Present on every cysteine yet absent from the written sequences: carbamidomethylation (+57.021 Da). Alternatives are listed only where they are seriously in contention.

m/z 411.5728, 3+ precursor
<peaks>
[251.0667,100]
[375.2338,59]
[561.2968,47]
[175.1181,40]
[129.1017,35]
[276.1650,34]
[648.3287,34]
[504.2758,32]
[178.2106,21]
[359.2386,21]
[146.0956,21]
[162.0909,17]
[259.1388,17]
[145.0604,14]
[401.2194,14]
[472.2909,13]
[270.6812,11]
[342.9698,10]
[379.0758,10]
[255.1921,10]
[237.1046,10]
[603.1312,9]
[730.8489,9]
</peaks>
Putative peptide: VKIMLSGEVTR (confidence 0.99)
Formula: C53H97N15O16S | Precursor error: +0.6 ppm | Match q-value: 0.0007
Fragment annotation: {"y3": 375.23, "y5": 561.30, "y1": 175.12, "y2": 276.17, "y6": 648.33, "y4": 504.28, "y2-NH3": 259.14, "int SG": 145.06, "b4": 472.29}

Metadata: Digest: trypsin. Instrument: Orbitrap Fusion Lumos (fragmentation by HCD).